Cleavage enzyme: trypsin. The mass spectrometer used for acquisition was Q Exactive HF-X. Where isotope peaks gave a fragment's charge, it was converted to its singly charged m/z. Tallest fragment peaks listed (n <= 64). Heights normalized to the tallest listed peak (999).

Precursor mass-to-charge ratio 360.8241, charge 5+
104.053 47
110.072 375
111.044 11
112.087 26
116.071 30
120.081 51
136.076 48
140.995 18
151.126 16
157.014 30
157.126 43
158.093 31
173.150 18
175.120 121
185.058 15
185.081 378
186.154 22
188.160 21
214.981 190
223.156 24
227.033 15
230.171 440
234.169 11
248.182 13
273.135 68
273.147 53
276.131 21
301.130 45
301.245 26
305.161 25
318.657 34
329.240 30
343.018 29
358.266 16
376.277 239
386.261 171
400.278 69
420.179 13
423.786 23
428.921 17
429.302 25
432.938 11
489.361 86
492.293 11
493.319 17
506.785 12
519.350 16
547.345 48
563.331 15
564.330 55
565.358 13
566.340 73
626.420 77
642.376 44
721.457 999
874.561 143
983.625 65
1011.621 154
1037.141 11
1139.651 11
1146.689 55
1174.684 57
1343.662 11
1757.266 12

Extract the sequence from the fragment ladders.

Precursor m/z 360.8241 at 5+ works out to 1799.084 Da neutral mass.

Starting from water plus a proton (19.018), the y series reads from the C-terminus:
y1 376.277: +357.259 = K(+229.16)
y2 489.361: +113.084 = L/I
y3 626.420: +137.059 = H
From the end of the y ladder to the whole peptide (MH+): 1173.67 = an unread stretch

With a proton (1.007) as the starting point, the b ladder from the N-terminus reads:
b1 329.240: +328.233 = V with the terminal +229.16
b2 386.261: +57.021 = G
b4 874.561: +488.300 = a gap, perhaps K(+229.16) + M
b5 1011.621: +137.060 = H
b6 1174.684: +163.063 = Y
Last b ion to MH+ minus water: 607.40 = an unread stretch

So far the sequence reads [+229.1629]-VG[488.300]HYHLK[+229.1629], with masses in place of the unread parts. L = Leu or Ile.

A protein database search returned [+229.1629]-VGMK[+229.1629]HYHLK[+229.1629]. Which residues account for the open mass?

The gap of 488.300 is MK[+229.1629], calculated 488.298.
The whole peptide comes to 1799.085 Da, against 1799.084 measured.

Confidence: confident
Ion assignments:
104.053,imm. M
110.072,imm. H
136.076,imm. Y
230.171,whole tag
301.245,a1
329.240,b1
358.266,a2
376.277,y1
386.261,b2
489.361,y2
626.420,y3
874.561,b4
983.625,a5
1011.621,b5
1146.689,a6
1174.684,b6